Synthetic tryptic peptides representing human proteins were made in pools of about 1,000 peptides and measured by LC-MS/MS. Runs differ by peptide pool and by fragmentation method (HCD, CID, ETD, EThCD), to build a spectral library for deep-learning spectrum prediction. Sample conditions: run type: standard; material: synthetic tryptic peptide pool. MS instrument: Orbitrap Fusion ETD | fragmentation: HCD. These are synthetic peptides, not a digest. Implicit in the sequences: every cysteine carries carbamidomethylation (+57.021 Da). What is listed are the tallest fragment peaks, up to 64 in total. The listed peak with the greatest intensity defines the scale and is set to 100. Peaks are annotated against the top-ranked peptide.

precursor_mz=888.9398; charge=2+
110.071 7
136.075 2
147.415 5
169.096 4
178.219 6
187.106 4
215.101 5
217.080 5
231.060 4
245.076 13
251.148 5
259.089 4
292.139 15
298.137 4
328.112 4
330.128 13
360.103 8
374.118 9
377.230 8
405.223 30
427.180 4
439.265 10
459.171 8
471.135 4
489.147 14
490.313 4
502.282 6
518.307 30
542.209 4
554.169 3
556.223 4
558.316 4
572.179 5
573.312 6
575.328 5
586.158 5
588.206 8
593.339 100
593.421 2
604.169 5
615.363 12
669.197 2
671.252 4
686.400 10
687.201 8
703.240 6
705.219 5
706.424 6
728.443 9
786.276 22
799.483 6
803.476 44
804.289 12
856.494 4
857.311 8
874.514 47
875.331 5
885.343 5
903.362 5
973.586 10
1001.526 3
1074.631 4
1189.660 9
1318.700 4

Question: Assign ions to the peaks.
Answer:
- y4, 439.265
- y6, 593.339
- y7, 706.424
- y8, 803.476
- y9, 874.514
- y10, 973.586
- y11, 1074.631
- y12, 1189.660
- y13, 1318.700
- b2, 215.101
- b3, 330.128
- b4, 459.171
- b6, 703.240
- b7, 804.289
- b8, 903.362
- b7-H2O, 786.276
- b8-H2O, 885.343
- a2, 187.106
- int(AP), 169.096
- int(DT), 217.080
- int(DD), 231.060
- int(DE), 245.076
- int(HL), 251.148
- int(EE), 259.089
- int(PGH), 292.139
- int(DDE), 360.103
- int(DEE), 374.118
- int(LPGH), 405.223
- int(DDEE), 489.147
- int(PLPGH), 502.282
- int(PGHLL), 518.307
- int(PLPGHL), 615.363
- imm(H), 110.071

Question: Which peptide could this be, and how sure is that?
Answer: VDDEEDTVAPLPGHLLG
Confidence: 99%